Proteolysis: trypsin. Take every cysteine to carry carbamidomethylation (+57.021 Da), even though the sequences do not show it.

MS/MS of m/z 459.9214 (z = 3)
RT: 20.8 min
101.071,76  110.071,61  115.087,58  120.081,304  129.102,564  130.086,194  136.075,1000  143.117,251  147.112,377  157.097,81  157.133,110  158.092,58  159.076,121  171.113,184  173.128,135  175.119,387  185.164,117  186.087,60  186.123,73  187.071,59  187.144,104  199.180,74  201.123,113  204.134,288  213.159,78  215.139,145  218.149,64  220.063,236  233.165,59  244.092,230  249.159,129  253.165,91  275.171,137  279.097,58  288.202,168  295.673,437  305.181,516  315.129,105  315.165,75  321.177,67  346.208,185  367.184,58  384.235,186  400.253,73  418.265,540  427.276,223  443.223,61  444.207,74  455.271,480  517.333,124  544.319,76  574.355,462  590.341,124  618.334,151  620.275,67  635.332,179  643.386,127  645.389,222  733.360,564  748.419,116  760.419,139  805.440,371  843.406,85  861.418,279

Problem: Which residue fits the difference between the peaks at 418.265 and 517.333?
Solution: It works out to 99.068, which fits valine (V) (residue mass 99.068).

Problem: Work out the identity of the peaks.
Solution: y1 = 147.112 | y2 = 204.134 | y3 = 305.181 | y4 = 418.265 | y5 = 517.333 | y6 = 574.355 | y7 = 645.389 | y8 = 760.419 | b3 = 384.235 | b4 = 455.271 | b5 = 618.334 | b6 = 733.360 | b6(2+) = 367.184 | b8 = 861.418 | y1-H2O = 129.102 | y1-NH3 = 130.086 | y2-H2O = 186.123 | y4-H2O = 400.253 | y4-NH3(2+) = 201.123 | b2-NH3 = 253.165 | b8-H2O = 843.406 | a4 = 427.276 | a5 = 590.341 | int(GV) = 157.097 | int(NA-CO) = 158.092 | int(TG) = 159.076 | int(VL-CO) = 185.164 | int(NA) = 186.087 | int(DA) = 187.071 | int(LT-CO) = 187.144 | int(VL) = 213.159 | int(LT) = 215.139 | int(DAG) = 244.092 | int(YD) = 279.097 | imm Y = 136.075

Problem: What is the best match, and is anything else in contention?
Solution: LRNAYDAGVLTGK (very high)

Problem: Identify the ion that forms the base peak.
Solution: It is imm Y at m/z 136.075: the immonium ion of tyrosine.